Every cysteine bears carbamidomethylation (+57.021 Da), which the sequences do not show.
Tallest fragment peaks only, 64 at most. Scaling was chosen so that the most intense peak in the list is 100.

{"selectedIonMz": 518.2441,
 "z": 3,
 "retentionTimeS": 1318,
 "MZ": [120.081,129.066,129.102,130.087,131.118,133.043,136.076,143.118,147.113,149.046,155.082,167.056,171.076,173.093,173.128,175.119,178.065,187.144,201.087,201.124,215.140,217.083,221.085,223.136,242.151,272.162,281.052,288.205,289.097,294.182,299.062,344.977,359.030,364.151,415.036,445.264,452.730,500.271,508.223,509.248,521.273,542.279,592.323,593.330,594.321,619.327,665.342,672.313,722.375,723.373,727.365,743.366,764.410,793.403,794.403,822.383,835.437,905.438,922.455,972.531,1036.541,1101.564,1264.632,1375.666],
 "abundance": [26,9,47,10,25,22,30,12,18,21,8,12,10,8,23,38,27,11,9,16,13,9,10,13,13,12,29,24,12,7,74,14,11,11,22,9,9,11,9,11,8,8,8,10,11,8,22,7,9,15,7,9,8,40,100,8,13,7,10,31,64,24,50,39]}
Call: CQYEALVEN[Deamidated]NRR
Confidence: tentative, 45%
Neutral mass: 1551.710 Da
Fragment annotation: 1264.63 is y(10), 1375.67 is y(11)-NH3, 175.12 is y(1), 972.53 is y(8), 136.08 is Y immonium, 1101.56 is y(9), 133.04 is a(1), 223.14 is y(3)^2, 289.10 is b(2), 364.15 is int. YEA, 445.26 is y(3), 542.28 is y(9)-H2O^2, 672.31 is y(5)-NH3

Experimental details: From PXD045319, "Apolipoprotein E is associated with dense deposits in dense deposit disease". Sample origin: Homo sapiens. Protease: trypsin.